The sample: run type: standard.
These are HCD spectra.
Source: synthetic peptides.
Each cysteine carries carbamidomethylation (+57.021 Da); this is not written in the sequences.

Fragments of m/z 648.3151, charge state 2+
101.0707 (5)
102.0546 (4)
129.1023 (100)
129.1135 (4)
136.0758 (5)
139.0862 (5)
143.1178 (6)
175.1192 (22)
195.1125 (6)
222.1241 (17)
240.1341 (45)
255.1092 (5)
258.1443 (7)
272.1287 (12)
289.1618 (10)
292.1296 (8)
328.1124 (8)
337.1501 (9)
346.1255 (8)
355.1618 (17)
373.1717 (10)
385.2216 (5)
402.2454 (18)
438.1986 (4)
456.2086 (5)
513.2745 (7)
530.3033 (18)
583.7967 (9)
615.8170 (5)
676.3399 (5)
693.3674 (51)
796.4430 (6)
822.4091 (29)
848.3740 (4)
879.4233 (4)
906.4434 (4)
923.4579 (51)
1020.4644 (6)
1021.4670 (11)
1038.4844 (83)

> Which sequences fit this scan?
1. EKDTEYQLNR, probability 99%

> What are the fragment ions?
101.0707,Imm-Q
102.0546,a1
129.1135,Imm-R
136.0758,Imm-Y
175.1192,y1
240.1341,b2-H2O
258.1443,b2
289.1618,y2
292.1296,internal-YQ
328.1124,internal-DTE-H2O
346.1255,internal-DTE
355.1618,b3-H2O
373.1717,b3
385.2216,y3-NH3
402.2454,y3
456.2086,b4-H2O
513.2745,y4-NH3
530.3033,y4
583.7967,y9++
676.3399,y5-NH3
693.3674,y5
822.4091,y6
923.4579,y7
1020.4644,y8-H2O
1021.4670,y8-NH3
1038.4844,y8

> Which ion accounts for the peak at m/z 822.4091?
m/z 822.4091 is identified as y6, representing the last 6 residues (EYQLNR), charge 1+.

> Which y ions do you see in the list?
y1, y2, y3, y4, y5, y6, y7, y8 and y9.